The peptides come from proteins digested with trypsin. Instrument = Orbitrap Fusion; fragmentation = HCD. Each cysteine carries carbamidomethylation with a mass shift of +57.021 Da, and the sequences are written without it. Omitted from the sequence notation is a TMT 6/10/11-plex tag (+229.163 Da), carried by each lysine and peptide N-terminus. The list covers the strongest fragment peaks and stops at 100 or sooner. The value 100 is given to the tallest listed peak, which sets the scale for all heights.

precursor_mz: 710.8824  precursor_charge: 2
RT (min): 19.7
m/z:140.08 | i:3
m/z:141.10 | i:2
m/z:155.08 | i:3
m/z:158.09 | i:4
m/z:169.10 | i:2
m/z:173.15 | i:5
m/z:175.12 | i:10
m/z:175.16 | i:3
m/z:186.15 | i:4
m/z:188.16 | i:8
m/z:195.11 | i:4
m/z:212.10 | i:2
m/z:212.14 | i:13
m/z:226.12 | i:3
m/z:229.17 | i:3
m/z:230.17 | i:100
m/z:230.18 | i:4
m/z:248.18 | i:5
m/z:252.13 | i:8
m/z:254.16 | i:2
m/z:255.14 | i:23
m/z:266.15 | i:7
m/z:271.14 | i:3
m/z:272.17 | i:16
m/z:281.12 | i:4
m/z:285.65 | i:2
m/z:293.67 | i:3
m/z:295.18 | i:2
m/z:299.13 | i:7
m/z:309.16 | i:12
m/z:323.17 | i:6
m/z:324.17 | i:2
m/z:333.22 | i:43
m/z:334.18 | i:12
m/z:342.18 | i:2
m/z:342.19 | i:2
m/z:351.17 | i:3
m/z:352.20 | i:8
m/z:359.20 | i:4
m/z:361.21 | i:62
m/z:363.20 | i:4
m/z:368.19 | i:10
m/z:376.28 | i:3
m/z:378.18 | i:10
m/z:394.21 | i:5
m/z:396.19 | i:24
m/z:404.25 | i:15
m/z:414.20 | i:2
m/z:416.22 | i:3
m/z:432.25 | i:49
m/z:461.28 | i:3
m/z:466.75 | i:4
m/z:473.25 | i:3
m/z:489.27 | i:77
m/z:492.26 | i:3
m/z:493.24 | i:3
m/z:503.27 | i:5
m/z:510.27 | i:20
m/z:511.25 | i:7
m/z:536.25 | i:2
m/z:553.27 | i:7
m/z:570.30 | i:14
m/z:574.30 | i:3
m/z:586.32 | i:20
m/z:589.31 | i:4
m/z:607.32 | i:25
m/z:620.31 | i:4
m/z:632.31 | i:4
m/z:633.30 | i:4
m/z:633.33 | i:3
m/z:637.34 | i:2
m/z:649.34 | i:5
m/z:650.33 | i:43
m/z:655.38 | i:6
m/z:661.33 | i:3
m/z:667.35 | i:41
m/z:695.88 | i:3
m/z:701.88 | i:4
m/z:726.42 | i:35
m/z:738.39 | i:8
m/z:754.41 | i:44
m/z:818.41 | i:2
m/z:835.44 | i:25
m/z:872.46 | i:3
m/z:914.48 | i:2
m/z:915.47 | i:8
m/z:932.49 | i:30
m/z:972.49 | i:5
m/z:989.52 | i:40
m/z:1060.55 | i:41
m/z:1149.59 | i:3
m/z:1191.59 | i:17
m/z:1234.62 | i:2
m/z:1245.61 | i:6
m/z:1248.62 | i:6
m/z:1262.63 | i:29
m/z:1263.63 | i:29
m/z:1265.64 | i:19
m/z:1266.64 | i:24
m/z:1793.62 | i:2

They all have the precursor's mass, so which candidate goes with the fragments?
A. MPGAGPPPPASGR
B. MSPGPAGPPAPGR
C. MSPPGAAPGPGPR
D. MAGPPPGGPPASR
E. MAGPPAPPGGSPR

It is E, MAGPPAPPGGSPR.

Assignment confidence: very strong
Assignments: 141.10 = int PA-CO, 155.08 = int GP, 158.09 = y1-NH3, 169.10 = int PA, 175.12 = y1, 195.11 = int PP, 212.10 = int PGG, 226.12 = int AGP, 230.17 = whole tag, 252.13 = int GPP, 254.16 = y2-H2O, 255.14 = y2-NH3, 266.15 = int PPA, 272.17 = y2, 285.65 = y6²⁺, 299.13 = int PGGS, 309.16 = int PPGG, 323.17 = int AGPP, 333.22 = a1, 334.18 = y7²⁺, 342.18 = y3-NH3, 359.20 = y3, 361.21 = b1, 363.20 = int PPAP, 396.19 = int PPGGS, 404.25 = a2, 416.22 = y4, 432.25 = b2, 461.28 = a3, 466.75 = y10²⁺, 473.25 = y5, 489.27 = b3, 493.24 = int PPGGSP, 553.27 = y6-NH3, 570.30 = y6, 586.32 = b4, 649.34 = y7-H2O, 650.33 = y7-NH3, 667.35 = y7, 701.88 = precursor-H2O²⁺, 726.42 = a6, 738.39 = y8, 754.41 = b6, 818.41 = y9-NH3, 835.44 = y9, 914.48 = y10-H2O, 915.47 = y10-NH3, 932.49 = y10, 972.49 = y11-NH3, 989.52 = y11, 1060.55 = y12, 1149.59 = b11